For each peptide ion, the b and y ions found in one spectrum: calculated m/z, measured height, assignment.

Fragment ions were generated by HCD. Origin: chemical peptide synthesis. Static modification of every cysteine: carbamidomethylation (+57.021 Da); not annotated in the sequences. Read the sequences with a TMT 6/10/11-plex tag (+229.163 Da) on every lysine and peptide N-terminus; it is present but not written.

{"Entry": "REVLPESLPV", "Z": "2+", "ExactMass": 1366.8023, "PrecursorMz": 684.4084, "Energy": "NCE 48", "mz": [215.139,328.223,386.271,412.763,415.255,477.285,515.314,520.801,614.382,727.466,824.519,953.562,1040.594], "rel": [10,23,70,89,5,100,60,25,59,62,9,37,10], "annotation": ["y2","y3","b1","b5^2","y4","b6^2","b2","b7^2","b3","b4","b5","b6","b7"]}

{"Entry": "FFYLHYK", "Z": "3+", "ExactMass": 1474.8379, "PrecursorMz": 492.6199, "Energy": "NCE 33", "mz": [338.703,376.276,377.239,395.245,469.260,524.307,539.339,550.311,550.792,676.398,687.370,789.482,800.454,937.513], "rel": [43,36,6,3,13,28,100,2,2,22,55,2,52,1], "annotation": ["y3^2","y1","b1","y4^2","b5^2","b2","y2","y6^2","b6^2","y3","b3","y4","b4","b5"]}

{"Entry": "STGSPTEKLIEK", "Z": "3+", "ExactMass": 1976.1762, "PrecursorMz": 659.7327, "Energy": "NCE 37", "mz": [317.202,376.276,418.250,475.271,505.318,544.876,562.303,609.397,618.402,623.856,680.398,708.447,731.486,736.940,751.963,760.404,780.474,801.461,830.998,889.446,1217.787,1415.887], "rel": [52,95,24,29,90,76,81,19,81,100,100,86,62,62,24,19,48,67,67,33,5,10], "annotation": ["b1","y1","b2","b3","y2","y5^2","b4","y6^2","y3","b8^2","b9^2","y8^2","y4","b10^2","y9^2","b6","y10^2","b11^2","y11^2","b7","y6","y8"]}

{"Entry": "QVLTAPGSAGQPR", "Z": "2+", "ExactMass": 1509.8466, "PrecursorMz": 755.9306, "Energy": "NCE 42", "mz": [175.119,272.172,358.229,400.230,457.297,528.289,570.381,615.321,671.429,672.342,742.466,769.395,840.432,896.540,941.480,983.572,1054.564,1111.631,1153.632,1239.689], "rel": [11,23,100,2,48,6,30,3,27,3,26,35,15,2,21,2,21,2,17,1], "annotation": ["y1","y2","b1","y3","b2","y5","b3","y6","b4","y7","b5","y8","y9","b7","y10","b8","y11","b10","y12","b11"]}